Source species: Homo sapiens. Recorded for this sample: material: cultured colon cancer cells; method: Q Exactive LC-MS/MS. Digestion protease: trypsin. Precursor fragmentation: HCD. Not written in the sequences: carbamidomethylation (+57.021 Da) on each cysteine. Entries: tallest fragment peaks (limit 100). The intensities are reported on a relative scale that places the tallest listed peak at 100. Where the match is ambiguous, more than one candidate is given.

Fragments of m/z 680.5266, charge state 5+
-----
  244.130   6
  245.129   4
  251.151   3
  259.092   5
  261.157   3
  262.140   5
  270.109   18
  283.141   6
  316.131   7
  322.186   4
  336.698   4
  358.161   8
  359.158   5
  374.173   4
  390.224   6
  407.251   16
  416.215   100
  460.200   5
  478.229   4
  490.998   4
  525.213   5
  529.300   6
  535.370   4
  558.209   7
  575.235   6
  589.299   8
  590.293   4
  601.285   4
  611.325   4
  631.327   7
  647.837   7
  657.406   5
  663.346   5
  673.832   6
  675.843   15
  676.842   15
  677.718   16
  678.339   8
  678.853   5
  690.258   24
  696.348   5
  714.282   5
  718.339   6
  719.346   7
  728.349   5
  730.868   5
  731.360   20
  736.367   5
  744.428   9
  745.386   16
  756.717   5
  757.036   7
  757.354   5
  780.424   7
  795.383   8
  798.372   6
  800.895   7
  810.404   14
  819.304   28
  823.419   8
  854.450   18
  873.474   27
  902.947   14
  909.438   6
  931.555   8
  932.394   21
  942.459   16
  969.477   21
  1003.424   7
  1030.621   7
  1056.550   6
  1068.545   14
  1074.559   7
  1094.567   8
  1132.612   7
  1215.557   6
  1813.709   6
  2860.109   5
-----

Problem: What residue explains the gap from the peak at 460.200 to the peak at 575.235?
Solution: It works out to 115.035, which fits aspartate (D) (residue mass 115.027).

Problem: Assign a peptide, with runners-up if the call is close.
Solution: KDDTDDEIAKYDGKWEVEEMKESKLPGDK (99%)

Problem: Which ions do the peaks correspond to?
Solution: 244.13 (b2), 259.09 (internal-EE), 262.14 (y2), 270.11 (internal-PGD), 316.13 (internal-WE), 358.16 (internal-DEI), 359.16 (b3), 416.22 (y4), 460.20 (b4), 478.23 (internal-AKYD), 529.30 (y5), 558.21 (b5-NH3), 575.24 (b5), 631.33 (y11++), 657.41 (y6), 690.26 (b6), 736.37 (y13-H2O++), 744.43 (y7), 745.39 (y13++), 800.90 (y14-H2O++), 819.30 (b7), 873.47 (y8), 902.95 (y15++), 932.39 (b8), 1003.42 (b9), 1132.61 (y10)

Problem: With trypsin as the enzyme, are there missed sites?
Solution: 5, namely after K1, K10, K14, K21 and K24.